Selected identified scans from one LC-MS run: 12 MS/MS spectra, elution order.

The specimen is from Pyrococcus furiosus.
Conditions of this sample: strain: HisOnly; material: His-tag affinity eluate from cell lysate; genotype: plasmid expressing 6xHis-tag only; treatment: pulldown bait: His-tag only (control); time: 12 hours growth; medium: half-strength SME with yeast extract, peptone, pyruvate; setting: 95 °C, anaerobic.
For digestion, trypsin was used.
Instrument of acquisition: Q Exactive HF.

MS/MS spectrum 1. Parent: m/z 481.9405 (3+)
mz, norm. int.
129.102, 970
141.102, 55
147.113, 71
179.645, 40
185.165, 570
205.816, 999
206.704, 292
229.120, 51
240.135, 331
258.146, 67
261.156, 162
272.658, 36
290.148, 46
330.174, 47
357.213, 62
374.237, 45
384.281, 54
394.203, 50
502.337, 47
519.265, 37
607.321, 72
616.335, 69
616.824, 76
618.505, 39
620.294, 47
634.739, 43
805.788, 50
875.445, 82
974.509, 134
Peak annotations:
- 147.11: y1
- 261.16: y2
- 374.24: y3
- 502.34: y4
- 875.45: y7
- 974.51: y8
- 616.34: y10++
- 129.10: y1-H2O
- 357.21: y3-NH3
- 607.32: y10-H2O++
- 185.17: a2
Proposed sequence: LVEKVDEEKINK
Certainty: confident
Precursor mass error: +1.1 ppm
Source protein: CRISPR system Cmr endoribonuclease Cmr4 (cmr4, Q8U1S9)
Location: 55-66
Organism: Pyrococcus furiosus

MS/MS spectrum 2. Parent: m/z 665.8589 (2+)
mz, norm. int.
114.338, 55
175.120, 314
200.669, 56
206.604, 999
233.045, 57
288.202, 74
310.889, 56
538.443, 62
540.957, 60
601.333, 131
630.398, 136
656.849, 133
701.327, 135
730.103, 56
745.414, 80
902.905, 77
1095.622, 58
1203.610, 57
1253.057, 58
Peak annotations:
- 175.12: y1
- 288.20: y2
- 630.40: y5
- 745.41: y6
- 601.33: y11++
- 701.33: b7
- 656.85: precursor-H2O++
Proposed sequence: EGGSVRDTQLIR
Certainty: fairly confident
Precursor mass error: +2.4 ppm
Source protein: Thermosome subunit (PFDSM3638_09940, A0A5C0XS07)
Location: 206-217
Organism: Pyrococcus furiosus

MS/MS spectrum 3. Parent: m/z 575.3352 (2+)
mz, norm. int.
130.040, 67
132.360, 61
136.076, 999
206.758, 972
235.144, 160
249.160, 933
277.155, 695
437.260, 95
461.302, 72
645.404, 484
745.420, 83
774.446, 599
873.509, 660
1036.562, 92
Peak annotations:
- 645.40: y6
- 774.45: y7
- 873.51: y8
- 437.26: y8++
- 277.16: b2
- 249.16: a2
- 136.08: Y immonium
Proposed sequence: IYVEGATLRK
Certainty: fairly confident
Precursor mass error: +0.4 ppm
Source protein: Large ribosomal subunit protein uL24 (rpl24, Q8U010)
Location: 76-85
Organism: Pyrococcus furiosus

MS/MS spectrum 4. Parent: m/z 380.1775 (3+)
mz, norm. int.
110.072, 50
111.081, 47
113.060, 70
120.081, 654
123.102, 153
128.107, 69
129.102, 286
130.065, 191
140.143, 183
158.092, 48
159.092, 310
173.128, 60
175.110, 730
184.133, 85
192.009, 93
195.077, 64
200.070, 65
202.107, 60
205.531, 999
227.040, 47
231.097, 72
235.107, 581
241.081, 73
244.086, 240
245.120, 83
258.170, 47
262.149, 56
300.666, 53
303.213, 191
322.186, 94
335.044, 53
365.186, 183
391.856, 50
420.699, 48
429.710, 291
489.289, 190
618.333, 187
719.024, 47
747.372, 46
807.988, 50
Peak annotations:
- 303.21: y2
- 489.29: y3
- 618.33: y4
- 747.37: y5
- 158.09: y1-NH3
- 300.67: y4-H2O++
- 365.19: y5-H2O++
- 429.71: y6-H2O++
- 235.11: a2
- 120.08: F immonium
- 159.09: W immonium
Proposed sequence: DFEEEWKR
Certainty: fairly confident
Precursor mass error: +1.4 ppm
Source protein: non-specific serine/threonine protein kinase (PFDSM3638_01835, A0A5C0XTL3)
Location: 289-296
Organism: Pyrococcus furiosus

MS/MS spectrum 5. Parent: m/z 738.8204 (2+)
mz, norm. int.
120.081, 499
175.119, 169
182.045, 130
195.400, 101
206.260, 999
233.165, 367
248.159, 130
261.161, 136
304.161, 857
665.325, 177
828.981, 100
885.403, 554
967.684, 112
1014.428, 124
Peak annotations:
- 175.12: y1
- 304.16: y2
- 665.33: y5
- 885.40: y7
- 120.08: F immonium
Proposed sequence: LSDM(+15.99)EGYFVDER
Certainty: fairly confident
Precursor mass error: +1.6 ppm
Source protein: Glucose-6-phosphate isomerase (pgiA, P83194)
Location: 27-38
Organism: Pyrococcus furiosus

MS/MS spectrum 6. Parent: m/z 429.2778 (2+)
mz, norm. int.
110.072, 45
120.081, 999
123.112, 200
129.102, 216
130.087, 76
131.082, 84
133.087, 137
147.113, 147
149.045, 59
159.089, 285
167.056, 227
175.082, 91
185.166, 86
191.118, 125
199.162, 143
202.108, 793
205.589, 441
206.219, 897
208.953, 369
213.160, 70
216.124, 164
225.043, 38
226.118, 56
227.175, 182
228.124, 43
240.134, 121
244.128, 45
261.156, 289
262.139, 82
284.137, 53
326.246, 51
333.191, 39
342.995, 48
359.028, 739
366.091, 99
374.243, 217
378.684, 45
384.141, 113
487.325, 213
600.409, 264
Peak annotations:
- 147.11: y1
- 261.16: y2
- 374.24: y3
- 487.33: y4
- 600.41: y5
- 129.10: y1-H2O
- 130.09: y1-NH3
- 244.13: y2-NH3
- 240.13: b3-H2O
- 131.08: a2
Proposed sequence: ASVLLLNK
Certainty: confident
Precursor mass error: +3.3 ppm
Source protein: Glycogen synthase (PFDSM3638_10305, A0A5C0XUR4)
Location: 106-113
Organism: Pyrococcus furiosus

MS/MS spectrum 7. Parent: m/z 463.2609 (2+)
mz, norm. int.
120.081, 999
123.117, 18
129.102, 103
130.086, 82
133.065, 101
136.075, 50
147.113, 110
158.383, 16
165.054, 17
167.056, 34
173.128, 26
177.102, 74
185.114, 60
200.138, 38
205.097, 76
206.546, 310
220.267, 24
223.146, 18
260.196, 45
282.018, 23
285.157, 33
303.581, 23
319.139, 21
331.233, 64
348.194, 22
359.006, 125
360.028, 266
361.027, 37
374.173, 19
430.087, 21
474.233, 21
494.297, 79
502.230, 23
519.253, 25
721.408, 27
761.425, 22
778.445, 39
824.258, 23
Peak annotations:
- 147.11: y1
- 260.20: y2
- 331.23: y3
- 494.30: y4
- 778.45: y7
- 205.10: b2
- 319.14: b3
- 129.10: y1-H2O
- 130.09: y1-NH3
- 761.43: y7-NH3
- 177.10: a2
- 285.16: internal GNI
- 348.19: internal IYA
- 120.08: F immonium
- 136.08: Y immonium
Proposed sequence: FGNIYALK
Certainty: confident
Precursor mass error: +0.4 ppm
Source protein: ABC transporter (ATP-binding protein) (PF0881, Q8U2F5)
Location: 11-18
Organism: Pyrococcus furiosus

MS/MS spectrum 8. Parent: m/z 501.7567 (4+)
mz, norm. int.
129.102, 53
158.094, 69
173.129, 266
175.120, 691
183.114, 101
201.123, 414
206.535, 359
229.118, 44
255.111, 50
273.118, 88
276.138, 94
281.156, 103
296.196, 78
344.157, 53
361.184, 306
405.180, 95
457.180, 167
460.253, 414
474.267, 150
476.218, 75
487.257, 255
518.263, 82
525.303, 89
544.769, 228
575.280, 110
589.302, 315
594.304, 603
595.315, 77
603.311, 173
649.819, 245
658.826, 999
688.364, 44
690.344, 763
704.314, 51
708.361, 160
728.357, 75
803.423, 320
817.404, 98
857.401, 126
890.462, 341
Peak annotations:
- 175.12: y1
- 361.18: y3
- 460.25: y4
- 575.28: y5
- 704.31: y6
- 487.26: y8++
- 544.77: y9++
- 658.83: y11++
- 708.36: y12++
- 276.14: b2
- 405.18: b3
- 518.26: b4
- 589.30: b5
- 688.36: b6
- 817.40: b7
- 594.30: b10++
- 158.09: y1-NH3
- 273.12: y2-NH3
- 344.16: y3-NH3
- 649.82: y11-H2O++
- 525.30: b5-CH4SO
- 229.12: internal VE
Proposed sequence: M(+15.99)KELAVEVDRLEDVADR
Certainty: confident
Precursor mass error: -0.8 ppm
Source protein: TIGR00153 family protein (PFDSM3638_05130, A0A5C0XS67)
Location: 45-61
Organism: Pyrococcus furiosus
Likely interfering peptide: LSISELADR [z=2] - b2 201.12, y4 474.27, y5 603.31, y6 690.34, y7 803.42, y8 890.46

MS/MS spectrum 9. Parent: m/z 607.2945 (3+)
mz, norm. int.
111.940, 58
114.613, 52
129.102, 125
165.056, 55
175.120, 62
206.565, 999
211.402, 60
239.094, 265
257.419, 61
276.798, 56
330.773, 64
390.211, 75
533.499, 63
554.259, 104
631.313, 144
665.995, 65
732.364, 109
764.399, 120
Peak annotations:
- 175.12: y1
- 390.21: y4
- 554.26: b4
- 764.40: b6
- 631.31: y7-CH4SO
- 732.36: y8-CH4SO
Proposed sequence: KFDYPIM(+15.99)ITGM(+15.99)TGGTR
Certainty: fairly confident
Precursor mass error: -1.5 ppm

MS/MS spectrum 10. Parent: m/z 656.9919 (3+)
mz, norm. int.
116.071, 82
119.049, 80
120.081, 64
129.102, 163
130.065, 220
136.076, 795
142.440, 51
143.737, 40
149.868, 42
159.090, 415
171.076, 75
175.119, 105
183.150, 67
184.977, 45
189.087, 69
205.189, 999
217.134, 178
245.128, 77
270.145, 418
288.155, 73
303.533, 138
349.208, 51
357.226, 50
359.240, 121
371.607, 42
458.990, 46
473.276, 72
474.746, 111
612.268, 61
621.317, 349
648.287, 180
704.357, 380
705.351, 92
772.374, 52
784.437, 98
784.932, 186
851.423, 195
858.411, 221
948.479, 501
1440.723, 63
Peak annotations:
- 175.12: y1
- 359.24: y3
- 704.36: y6
- 851.42: y7
- 948.48: y8
- 474.75: y8++
- 648.29: b6
- 858.41: b8
- 120.08: F immonium
- 136.08: Y immonium
Proposed sequence: TKDTSDPIYPFTEDALR
Certainty: fairly confident
Precursor mass error: +3.2 ppm
Source protein: ORC1/DEAH AAA+ ATPase domain-containing protein (PF0128, Q8U4G0)
Location: 253-269
Organism: Pyrococcus furiosus

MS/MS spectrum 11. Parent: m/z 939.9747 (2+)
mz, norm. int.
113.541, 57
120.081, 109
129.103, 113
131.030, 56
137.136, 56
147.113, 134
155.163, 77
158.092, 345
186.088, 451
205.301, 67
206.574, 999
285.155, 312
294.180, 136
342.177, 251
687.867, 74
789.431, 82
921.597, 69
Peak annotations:
- 147.11: y1
- 294.18: y2
- 186.09: b2
- 285.16: b3
- 342.18: b4
- 129.10: y1-H2O
- 158.09: a2
- 120.08: F immonium
Proposed sequence: NAVGVFDVSHM(+15.99)GEILFK
Certainty: fairly confident
Precursor mass error: +0.1 ppm
Source protein: Probable aminomethyltransferase (gcvT, Q8U185)
Location: 42-58
Organism: Pyrococcus furiosus

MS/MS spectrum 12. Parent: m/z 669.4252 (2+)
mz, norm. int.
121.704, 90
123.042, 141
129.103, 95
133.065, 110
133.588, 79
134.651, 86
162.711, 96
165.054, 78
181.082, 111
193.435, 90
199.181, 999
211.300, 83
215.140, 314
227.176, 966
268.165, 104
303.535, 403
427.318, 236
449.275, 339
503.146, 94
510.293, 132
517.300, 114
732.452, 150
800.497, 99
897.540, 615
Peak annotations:
- 517.30: y4
- 800.50: y7
- 897.54: y8
- 449.28: y8++
- 227.18: b2
- 129.10: y1-H2O
- 199.18: a2
- 215.14: internal LT
- 268.17: internal PGL
- 510.29: internal PGLIE
Proposed sequence: LLLTPGLIELQK
Certainty: fairly confident
Precursor mass error: +2.1 ppm
Source protein: Uncharacterized protein (PFDSM3638_08015, A0A5C0XR61)
Location: 174-185
Organism: Pyrococcus furiosus